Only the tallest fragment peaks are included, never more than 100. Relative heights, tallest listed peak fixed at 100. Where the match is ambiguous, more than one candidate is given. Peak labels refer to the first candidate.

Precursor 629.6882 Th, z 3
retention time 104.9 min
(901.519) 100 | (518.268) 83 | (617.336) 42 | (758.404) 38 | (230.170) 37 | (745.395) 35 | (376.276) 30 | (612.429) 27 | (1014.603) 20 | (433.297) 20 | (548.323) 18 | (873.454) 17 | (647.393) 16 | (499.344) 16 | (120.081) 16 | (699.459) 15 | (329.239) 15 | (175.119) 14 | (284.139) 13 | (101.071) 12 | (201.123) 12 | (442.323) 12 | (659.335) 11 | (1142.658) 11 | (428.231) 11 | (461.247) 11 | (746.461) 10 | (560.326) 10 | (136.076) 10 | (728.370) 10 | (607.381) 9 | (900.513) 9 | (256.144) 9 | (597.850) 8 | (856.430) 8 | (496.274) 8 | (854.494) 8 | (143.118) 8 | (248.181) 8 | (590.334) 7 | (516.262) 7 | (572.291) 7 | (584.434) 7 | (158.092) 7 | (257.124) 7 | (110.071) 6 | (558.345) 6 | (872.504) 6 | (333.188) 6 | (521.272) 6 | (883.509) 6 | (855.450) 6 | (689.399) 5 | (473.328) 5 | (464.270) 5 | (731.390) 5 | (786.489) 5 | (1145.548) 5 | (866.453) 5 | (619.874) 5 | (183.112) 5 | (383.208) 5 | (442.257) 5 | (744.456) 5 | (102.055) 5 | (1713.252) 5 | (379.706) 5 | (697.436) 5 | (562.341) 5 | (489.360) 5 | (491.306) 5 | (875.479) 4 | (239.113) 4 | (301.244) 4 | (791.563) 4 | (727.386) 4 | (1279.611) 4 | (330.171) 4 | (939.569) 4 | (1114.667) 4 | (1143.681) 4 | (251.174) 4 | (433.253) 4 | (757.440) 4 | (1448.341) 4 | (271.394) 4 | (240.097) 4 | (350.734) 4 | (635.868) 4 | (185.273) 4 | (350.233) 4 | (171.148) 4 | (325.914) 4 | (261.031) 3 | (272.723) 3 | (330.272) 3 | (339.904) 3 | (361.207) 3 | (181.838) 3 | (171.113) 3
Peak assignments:
- y1 +R, 175.119
- y3 +SA, 333.188
- y5 +GA, 461.247
- y6 +G, 518.268
- y7 +V, 617.336
- y8 +Q, 745.395
- y9 +Q, 873.454
- b1 +(+229.16)-V, 329.239
- b2 +I, 442.323
- b3 +G, 499.344
- b4 +L, 612.429
- b5 +S, 699.459
- b6 +S, 786.489
- b7 +D, 901.519
- b8 +L, 1014.603
- b9 +Q, 1142.658
- y1-17, 158.092
- y8-18, 727.386
- y8-17, 728.370
- y9-18, 855.450
- y9-17, 856.430
- b7-18, 883.509
- a1, 301.244
- a4, 584.434
- a9, 1114.667
- internal-IG-28, 143.118
- internal-IG, 171.113
- internal-LS-18, 183.112
- internal-LS, 201.123
- internal-QQ, 257.124
- immonium Q, 101.071
- cleaved tag, 230.170
Call: (+229.16)-VIGLSSDLQQVGGASAR
ID confidence: 0.99
Mods: a TMT 6/10/11-plex tag on the N-terminus
Elemental formula: C77[13C]4H140N23[15N]O27
Monoisotopic mass: 1886.0424 Da
Mass error: +0.2 ppm
Bonds covered: 14 of 16
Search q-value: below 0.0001

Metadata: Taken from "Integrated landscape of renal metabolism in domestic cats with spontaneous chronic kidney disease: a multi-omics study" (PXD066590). The sample was prepared from Felis catus. Experimental condition: material: kidney medulla. The protein sample was treated with trypsin for digestion. What were the spectra measured on? Orbitrap Fusion Lumos.